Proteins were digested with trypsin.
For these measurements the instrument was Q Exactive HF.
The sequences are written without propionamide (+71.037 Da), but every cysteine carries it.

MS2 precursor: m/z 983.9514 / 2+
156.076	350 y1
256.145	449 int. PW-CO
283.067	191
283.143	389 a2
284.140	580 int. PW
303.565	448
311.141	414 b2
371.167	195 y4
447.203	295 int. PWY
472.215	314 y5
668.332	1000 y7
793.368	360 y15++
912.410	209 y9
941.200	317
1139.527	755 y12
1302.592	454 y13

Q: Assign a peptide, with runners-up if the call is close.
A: YFAPWYGVAEDPVTGSAH (confidence 0.99)

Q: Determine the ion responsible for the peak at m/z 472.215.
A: That's y5 at m/z 472.215, in other words the last 5 residues (TGSAH), charge 1+.

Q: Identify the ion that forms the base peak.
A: For m/z 668.332, the assignment is y7: the last 7 residues (PVTGSAH), charge 1+.

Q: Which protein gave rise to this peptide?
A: Phenazine biosynthesis-like domain-containing protein (PBLD, Q2HJF4), residues 217 to 234.

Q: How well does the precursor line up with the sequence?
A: The deviation from the calculated m/z of 983.9521 is -0.8 ppm.